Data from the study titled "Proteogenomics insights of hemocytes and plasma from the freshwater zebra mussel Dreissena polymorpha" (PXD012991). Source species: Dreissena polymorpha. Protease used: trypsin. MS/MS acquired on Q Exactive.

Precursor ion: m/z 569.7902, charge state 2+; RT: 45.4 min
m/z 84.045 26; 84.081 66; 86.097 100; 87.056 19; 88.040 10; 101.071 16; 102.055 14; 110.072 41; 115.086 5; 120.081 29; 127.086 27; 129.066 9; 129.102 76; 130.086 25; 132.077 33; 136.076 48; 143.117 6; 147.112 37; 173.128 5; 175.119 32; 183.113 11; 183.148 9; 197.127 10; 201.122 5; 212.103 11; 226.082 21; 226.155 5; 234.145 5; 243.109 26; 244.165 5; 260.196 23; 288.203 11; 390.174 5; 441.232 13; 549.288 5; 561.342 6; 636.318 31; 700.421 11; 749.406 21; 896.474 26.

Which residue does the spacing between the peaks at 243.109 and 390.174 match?
The step is 147.065; phenylalanine (F) has residue mass 147.068 and matches it.

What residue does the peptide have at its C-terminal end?
Lysine (K).

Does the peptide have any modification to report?
No modifications to list.

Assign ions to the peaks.
147.112 (y1), 260.196 (y2), 549.288 (y5), 636.318 (y6), 749.406 (y7), 896.474 (y8), 243.109 (b2), 390.174 (b3), 129.102 (y1-H2O), 130.086 (y1-NH3), 226.082 (b2-NH3), 87.056 (a1), 173.128 (int(LS-CO)), 183.113 (int(LS-H2O)), 201.122 (int(LS)), 84.045 (Q-NH3 immonium), 84.081 (K-NH3 immonium), 86.097 (L/I immonium), 88.040 (D immonium), 101.071 (Q immonium), 120.081 (F immonium)

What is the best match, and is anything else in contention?
NQFLSSSDLK
Reliability: high, 99%

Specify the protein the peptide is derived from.
RRM domain-containing protein (DPMN_034227, A0A9D4RKQ4), residues 401 to 410.